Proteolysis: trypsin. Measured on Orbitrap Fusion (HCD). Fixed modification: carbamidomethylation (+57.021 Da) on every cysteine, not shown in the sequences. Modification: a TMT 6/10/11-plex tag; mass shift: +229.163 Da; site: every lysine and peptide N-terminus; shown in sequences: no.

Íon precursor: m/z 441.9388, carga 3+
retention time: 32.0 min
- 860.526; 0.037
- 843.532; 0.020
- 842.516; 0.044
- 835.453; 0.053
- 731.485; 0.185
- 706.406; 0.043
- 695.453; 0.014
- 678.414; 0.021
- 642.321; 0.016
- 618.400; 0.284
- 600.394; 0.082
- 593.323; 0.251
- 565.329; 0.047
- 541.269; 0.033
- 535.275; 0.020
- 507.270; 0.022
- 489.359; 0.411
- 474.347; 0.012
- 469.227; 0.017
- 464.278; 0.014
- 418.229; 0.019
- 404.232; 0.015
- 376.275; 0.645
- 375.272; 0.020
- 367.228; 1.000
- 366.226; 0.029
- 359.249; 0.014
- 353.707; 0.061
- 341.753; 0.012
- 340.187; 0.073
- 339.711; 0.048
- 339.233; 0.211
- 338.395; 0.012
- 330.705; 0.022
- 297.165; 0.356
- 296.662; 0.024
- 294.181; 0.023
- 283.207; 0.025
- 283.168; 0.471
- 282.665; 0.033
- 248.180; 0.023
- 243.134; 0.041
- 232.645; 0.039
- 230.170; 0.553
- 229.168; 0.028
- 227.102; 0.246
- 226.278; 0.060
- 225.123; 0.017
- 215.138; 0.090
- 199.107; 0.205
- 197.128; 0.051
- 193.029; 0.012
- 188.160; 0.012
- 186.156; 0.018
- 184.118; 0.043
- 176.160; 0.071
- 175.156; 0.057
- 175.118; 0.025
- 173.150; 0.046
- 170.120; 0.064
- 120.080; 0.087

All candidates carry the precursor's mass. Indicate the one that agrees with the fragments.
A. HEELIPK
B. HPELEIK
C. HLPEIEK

B
In terms of matched b and y ions, the counts are 3 for A, 15 for B and 6 for C.

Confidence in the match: 99%
Peaks accounted for: {"b1": 367.228, "y1": 376.275, "intact tag": 230.170, "y2": 489.359, "b3(2+)": 297.165, "y3": 618.400, "b3": 593.323, "PE internal": 227.102, "a1": 339.233, "PE-28 internal": 199.107, "y4": 731.485, "EL-28 internal": 215.138, "y3-18": 600.394, "PEL internal": 340.187, "b4(2+)": 353.707, "b5": 835.453, "a3": 565.329, "y5-18": 842.516, "b1(2+)": 184.118, "b4": 706.406, "EL internal": 243.134, "b2(2+)": 232.645, "y5": 860.526, "a4": 678.414, "b5(2+)": 418.229, "PELE internal": 469.227, "EL-18 internal": 225.123, "b2": 464.278, "y1-17": 359.249}